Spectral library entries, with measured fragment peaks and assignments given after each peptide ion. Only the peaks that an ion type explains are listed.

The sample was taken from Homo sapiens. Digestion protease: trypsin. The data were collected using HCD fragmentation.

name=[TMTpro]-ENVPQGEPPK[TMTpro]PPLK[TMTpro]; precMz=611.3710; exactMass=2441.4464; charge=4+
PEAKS
m/z:167.12, relInt:4.2, ion:internal PP-CO
m/z:186.09, relInt:4.0, ion:internal QG
m/z:195.11, relInt:5.2, ion:internal PP
m/z:198.12, relInt:7.8, ion:internal PQ-CO
m/z:226.12, relInt:37.2, ion:internal PQ
m/z:283.14, relInt:21.5, ion:internal PQG
m/z:305.22, relInt:24.0, ion:whole tag
m/z:331.23, relInt:6.1, ion:y3++
m/z:379.76, relInt:17.4, ion:y4++
m/z:412.18, relInt:18.5, ion:internal PQGE
m/z:434.26, relInt:20.2, ion:b1+
m/z:451.32, relInt:25.1, ion:y1+
m/z:462.31, relInt:25.2, ion:y7+++
m/z:462.65, relInt:34.6, ion:y7+++ M+1
m/z:520.31, relInt:15.1, ion:a2+
m/z:530.36, relInt:13.6, ion:internal PK[TMTpro]
m/z:548.30, relInt:95.9, ion:b2+
m/z:564.41, relInt:7.5, ion:y2+
m/z:595.91, relInt:7.1, ion:y5++
m/z:619.38, relInt:43.3, ion:a3+
m/z:627.42, relInt:23.5, ion:internal PPK[TMTpro]
m/z:644.44, relInt:14.6, ion:y6++
m/z:644.94, relInt:16.3, ion:y6++ M+1
m/z:647.37, relInt:100.0, ion:b3+
m/z:661.46, relInt:22.2, ion:y3+
m/z:692.96, relInt:43.8, ion:y7++
m/z:693.47, relInt:59.5, ion:y7++ M+1
m/z:758.51, relInt:70.6, ion:y4+
m/z:872.48, relInt:3.8, ion:b5+
m/z:929.50, relInt:3.6, ion:b6+
m/z:1058.54, relInt:7.2, ion:b7+
$$$$
Estimated probability: 99%

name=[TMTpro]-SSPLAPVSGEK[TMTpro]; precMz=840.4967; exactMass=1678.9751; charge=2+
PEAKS
m/z:183.15, relInt:2.9, ion:internal PL-CO
m/z:211.14, relInt:2.7, ion:internal PL
m/z:282.18, relInt:3.7, ion:internal PLA
m/z:298.18, relInt:2.3, ion:internal SPL
m/z:305.22, relInt:15.6, ion:whole tag
m/z:364.25, relInt:5.0, ion:a1+
m/z:369.21, relInt:2.2, ion:internal SPLA
m/z:392.25, relInt:28.7, ion:b1+
m/z:451.28, relInt:9.6, ion:a2+
m/z:451.32, relInt:27.1, ion:y1+
m/z:460.77, relInt:2.9, ion:y6++
m/z:461.27, relInt:9.8, ion:b2-H2O+
m/z:470.22, relInt:2.8, ion:internal PVSGE
m/z:479.28, relInt:41.3, ion:b2+
m/z:548.34, relInt:2.4, ion:a3+
m/z:558.32, relInt:3.3, ion:b3-H2O+
m/z:576.33, relInt:2.1, ion:b3+
m/z:580.36, relInt:7.4, ion:y2+
m/z:637.39, relInt:22.0, ion:y3+
m/z:661.42, relInt:23.8, ion:a4+
m/z:689.42, relInt:53.6, ion:b4+
m/z:706.41, relInt:2.9, ion:y4-H2O+
m/z:724.42, relInt:40.4, ion:y4+
m/z:732.46, relInt:14.7, ion:a5+
m/z:760.45, relInt:73.3, ion:b5+
m/z:823.49, relInt:5.8, ion:y5+
m/z:857.51, relInt:3.5, ion:b6+
m/z:902.53, relInt:5.0, ion:y6-H2O+
m/z:920.54, relInt:100.0, ion:y6+
m/z:928.58, relInt:3.0, ion:a7+
m/z:956.57, relInt:13.0, ion:b7+
m/z:991.58, relInt:26.1, ion:y7+
m/z:1043.60, relInt:4.3, ion:b8+
m/z:1104.66, relInt:3.4, ion:y8+
m/z:1201.71, relInt:22.2, ion:y9+
m/z:1229.67, relInt:5.4, ion:b10+
m/z:1288.75, relInt:7.3, ion:y10+
$$$$
Estimated probability: 99%

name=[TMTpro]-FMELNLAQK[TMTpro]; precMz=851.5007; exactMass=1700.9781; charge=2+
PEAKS
m/z:120.08, relInt:38.3, ion:immonium F
m/z:305.22, relInt:59.1, ion:whole tag
m/z:424.29, relInt:15.5, ion:a1+
m/z:451.32, relInt:100.0, ion:y1+
m/z:452.28, relInt:36.8, ion:b1+
m/z:579.38, relInt:22.8, ion:y2+
m/z:583.32, relInt:18.3, ion:b2+
m/z:650.42, relInt:34.2, ion:y3+
m/z:684.37, relInt:13.7, ion:a3+
m/z:712.37, relInt:44.5, ion:b3+
m/z:763.50, relInt:16.7, ion:y4+
m/z:825.45, relInt:29.2, ion:b4+
m/z:842.99, relInt:7.5, ion:prec-NH3++
m/z:877.54, relInt:21.2, ion:y5+
m/z:939.49, relInt:58.3, ion:b5+
m/z:990.63, relInt:8.6, ion:y6+
m/z:1024.58, relInt:9.6, ion:a6+
m/z:1052.58, relInt:37.5, ion:b6+
m/z:1123.62, relInt:21.2, ion:b7+
$$$$
Estimated probability: 99%

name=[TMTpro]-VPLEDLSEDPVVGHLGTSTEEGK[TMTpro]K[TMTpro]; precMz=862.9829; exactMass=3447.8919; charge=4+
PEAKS
m/z:110.07, relInt:37.2, ion:immonium H
m/z:169.13, relInt:14.8, ion:internal PV-CO
m/z:195.09, relInt:12.8, ion:internal GH
m/z:197.13, relInt:10.7, ion:internal PV
m/z:294.16, relInt:8.1, ion:internal VGH
m/z:305.22, relInt:22.6, ion:whole tag
m/z:332.11, relInt:8.0, ion:internal SED
m/z:340.19, relInt:6.0, ion:internal PLE
m/z:376.29, relInt:19.3, ion:a1+
m/z:404.29, relInt:100.0, ion:b1+
m/z:451.32, relInt:22.7, ion:y1+
m/z:455.21, relInt:17.1, ion:internal PLED
m/z:490.28, relInt:7.2, ion:internal PVVGH
m/z:614.42, relInt:15.3, ion:b3+
m/z:651.04, relInt:5.9, ion:y13+++
m/z:693.91, relInt:8.0, ion:y7++
m/z:716.41, relInt:10.3, ion:y15+++
m/z:716.75, relInt:19.3, ion:y15+++ M+1
m/z:743.47, relInt:10.9, ion:b4+
m/z:744.43, relInt:6.8, ion:y8++
m/z:744.94, relInt:8.4, ion:y8++ M+1
m/z:772.94, relInt:40.8, ion:y9++
m/z:829.49, relInt:23.6, ion:y10++
m/z:858.49, relInt:41.3, ion:b5+
m/z:898.02, relInt:12.4, ion:y11++
m/z:926.53, relInt:23.2, ion:y12++
m/z:927.03, relInt:31.8, ion:y12++ M+1
m/z:940.64, relInt:5.8, ion:y3+
m/z:971.58, relInt:11.8, ion:b6+
m/z:976.06, relInt:8.9, ion:y13++
m/z:976.56, relInt:13.1, ion:y13++ M+1
m/z:1074.13, relInt:11.0, ion:y15++
m/z:1074.63, relInt:19.3, ion:y15++ M+1
m/z:1187.65, relInt:6.1, ion:b8+
m/z:1302.68, relInt:30.6, ion:b9+
m/z:1544.88, relInt:7.0, ion:y9+
$$$$
Estimated probability: 99%